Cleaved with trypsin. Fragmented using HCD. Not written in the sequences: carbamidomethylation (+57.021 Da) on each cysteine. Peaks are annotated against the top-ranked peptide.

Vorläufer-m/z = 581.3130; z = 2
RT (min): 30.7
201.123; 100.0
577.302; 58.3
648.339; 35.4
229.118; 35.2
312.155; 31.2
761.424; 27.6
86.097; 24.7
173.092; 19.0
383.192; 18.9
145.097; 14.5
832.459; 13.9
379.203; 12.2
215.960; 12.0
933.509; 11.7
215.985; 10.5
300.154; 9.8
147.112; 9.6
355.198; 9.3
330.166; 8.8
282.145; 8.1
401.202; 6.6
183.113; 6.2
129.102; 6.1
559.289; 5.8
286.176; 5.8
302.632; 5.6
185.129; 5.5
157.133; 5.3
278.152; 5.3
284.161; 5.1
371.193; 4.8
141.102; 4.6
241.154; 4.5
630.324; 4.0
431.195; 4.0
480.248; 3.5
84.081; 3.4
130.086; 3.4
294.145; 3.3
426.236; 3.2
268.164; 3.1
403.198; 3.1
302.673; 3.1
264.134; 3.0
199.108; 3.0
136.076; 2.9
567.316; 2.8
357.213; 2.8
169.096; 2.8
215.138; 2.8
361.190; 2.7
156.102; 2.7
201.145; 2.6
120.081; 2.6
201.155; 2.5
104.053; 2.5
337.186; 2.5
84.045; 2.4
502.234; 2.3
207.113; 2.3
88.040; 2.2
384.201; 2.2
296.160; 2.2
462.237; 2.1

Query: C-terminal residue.
Lysine (K)

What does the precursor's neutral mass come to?
Multiplying (m/z − 1.00728) by 2 gives a neutral mass of 1160.611 Da.

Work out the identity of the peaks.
{"147.11": "y1", "278.15": "y2", "379.20": "y3", "480.25": "y4", "577.30": "y5", "648.34": "y6", "761.42": "y7", "832.46": "y8", "933.51": "y9", "229.12": "b2", "330.17": "b3", "401.20": "b4", "129.10": "y1-H2O", "130.09": "y1-NH3", "361.19": "y3-H2O", "462.24": "y4-H2O", "559.29": "y5-H2O", "630.32": "y6-H2O", "312.16": "b3-H2O", "383.19": "b4-H2O", "567.32": "b6-H2O", "88.04": "a1", "201.12": "a2", "141.10": "AP-CO internal", "145.10": "TA-CO internal", "157.13": "AL-CO internal", "169.10": "AP internal", "173.09": "TA internal", "185.13": "AL internal", "199.11": "PT internal", "215.14": "LT internal", "268.16": "LTA-H2O internal", "282.15": "PTT-H2O internal", "286.18": "LTA internal", "300.15": "PTT internal", "357.21": "TALA internal", "371.19": "APTT internal", "431.20": "PTTM internal", "84.08": "imm. K-NH3", "86.10": "imm. L/I", "104.05": "imm. M"}

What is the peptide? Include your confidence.
1. DLTALAPTTMK - 0.99

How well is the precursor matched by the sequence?
Error in ppm: +0.3 (calculated m/z 581.3128).

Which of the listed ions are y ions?
y1, y2, y3, y4, y5, y6, y7, y8 and y9.

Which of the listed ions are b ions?
b2, b3 and b4.